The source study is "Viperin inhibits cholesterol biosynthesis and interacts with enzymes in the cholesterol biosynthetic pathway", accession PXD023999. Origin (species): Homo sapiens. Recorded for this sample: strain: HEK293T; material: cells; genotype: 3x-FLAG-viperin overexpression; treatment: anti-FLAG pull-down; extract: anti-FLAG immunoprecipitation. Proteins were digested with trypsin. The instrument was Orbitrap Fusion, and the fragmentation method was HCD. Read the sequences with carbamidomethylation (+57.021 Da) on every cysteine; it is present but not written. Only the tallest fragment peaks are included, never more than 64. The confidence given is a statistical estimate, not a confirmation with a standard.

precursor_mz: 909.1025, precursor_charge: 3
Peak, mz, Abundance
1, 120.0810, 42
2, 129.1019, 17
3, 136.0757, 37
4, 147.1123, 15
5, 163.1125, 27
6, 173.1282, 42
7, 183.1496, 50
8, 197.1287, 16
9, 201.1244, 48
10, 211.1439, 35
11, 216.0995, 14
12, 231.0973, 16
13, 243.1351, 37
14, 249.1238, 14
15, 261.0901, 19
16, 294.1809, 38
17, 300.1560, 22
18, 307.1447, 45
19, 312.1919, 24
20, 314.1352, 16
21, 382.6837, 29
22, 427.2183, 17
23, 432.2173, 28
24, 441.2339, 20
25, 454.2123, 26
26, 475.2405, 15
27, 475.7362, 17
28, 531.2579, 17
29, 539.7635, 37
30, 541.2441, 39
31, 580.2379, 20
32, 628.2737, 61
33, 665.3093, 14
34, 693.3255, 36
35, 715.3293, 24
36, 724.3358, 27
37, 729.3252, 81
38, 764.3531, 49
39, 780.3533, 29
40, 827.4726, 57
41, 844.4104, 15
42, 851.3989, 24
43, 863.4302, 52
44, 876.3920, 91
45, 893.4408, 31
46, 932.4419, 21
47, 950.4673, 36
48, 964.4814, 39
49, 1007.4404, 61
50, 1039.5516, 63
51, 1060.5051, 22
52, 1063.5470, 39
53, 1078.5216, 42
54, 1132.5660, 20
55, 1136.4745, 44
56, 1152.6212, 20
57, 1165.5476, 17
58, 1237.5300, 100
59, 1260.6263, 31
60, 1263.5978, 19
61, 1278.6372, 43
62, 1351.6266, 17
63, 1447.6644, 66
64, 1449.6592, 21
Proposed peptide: ISPEDTHLAVSQPLTEMFTSSFCK
Confidence: 99%
PTMs: only the fixed ones
Precursor error: +3.0 ppm
Explained intensity: 64%
Species: Homo sapiens
Measured neutral mass: 2724.286 Da
Order not shown by the fragments: I1-S2, P3-E4, D5-H7, S11-Q12, P13-L14
Peaks accounted for:
* 120.0810 = imm(F)
* 129.1019 = y1-H2O
* 147.1123 = y1
* 173.1282 = a2
* 183.1496 = PL-CO internal
* 201.1244 = b2
* 211.1439 = PL internal
* 216.0995 = SQ internal
* 231.0973 = TE internal
* 249.1238 = FT internal
* 261.0901 = EM internal
* 294.1809 = PLT-H2O internal
* 307.1447 = y2
* 312.1919 = PLT internal
* 314.1352 = SPE internal
* 427.2183 = b4
* 441.2339 = PLTE internal
* 454.2123 = y3
* 541.2441 = y4
* 580.2379 = PEDTH internal
* 628.2737 = y5
* 693.3255 = PEDTHL internal
* 715.3293 = y12-H2O(2+)
* 724.3358 = y12(2+)
* 729.3252 = y6
* 780.3533 = b7
* 876.3920 = y7
* 893.4408 = b8
* 964.4814 = b9
* 1007.4404 = y8
* 1063.5470 = b10
* 1132.5660 = b11-H2O
* 1136.4745 = y9
* 1237.5300 = y10
* 1260.6263 = b12-H2O
* 1278.6372 = b12
* 1447.6644 = y12